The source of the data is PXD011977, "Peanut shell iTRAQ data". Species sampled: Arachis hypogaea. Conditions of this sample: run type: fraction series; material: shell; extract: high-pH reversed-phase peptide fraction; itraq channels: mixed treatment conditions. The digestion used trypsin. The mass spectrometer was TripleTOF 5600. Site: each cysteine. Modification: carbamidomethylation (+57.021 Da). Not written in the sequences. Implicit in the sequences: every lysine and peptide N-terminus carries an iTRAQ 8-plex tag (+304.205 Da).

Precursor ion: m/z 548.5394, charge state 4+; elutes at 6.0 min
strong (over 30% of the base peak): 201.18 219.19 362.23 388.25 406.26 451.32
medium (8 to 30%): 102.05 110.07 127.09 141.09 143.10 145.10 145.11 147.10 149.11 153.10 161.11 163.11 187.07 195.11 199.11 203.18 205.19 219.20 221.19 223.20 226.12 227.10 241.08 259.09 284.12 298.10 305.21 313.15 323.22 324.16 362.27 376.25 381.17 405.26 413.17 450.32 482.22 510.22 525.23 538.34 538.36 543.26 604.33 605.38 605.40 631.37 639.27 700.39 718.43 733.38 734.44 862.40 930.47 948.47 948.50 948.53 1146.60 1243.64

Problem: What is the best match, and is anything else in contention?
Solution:
* TPQSETPPEGEEGPK, very strong, 99%

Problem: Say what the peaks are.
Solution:
313.15 int PQS
324.16 int PPE
406.26 b(1)+
451.32 y(1)+
605.40 y(3)+
631.37 b(3)+
639.27 int PPEGEE
700.39 b(4)-H2O+
734.44 y(4)+
930.47 b(6)-H2O+
948.50 b(6)+
1146.60 y(8)+
1243.64 y(9)+

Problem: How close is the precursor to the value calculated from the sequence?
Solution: Expected m/z 548.5389; deviation +0.9 ppm.

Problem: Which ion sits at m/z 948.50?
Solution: m/z: 948.50 | Ion: b(6)+ | Description: the first 6 residues (TPQSET), charge 1+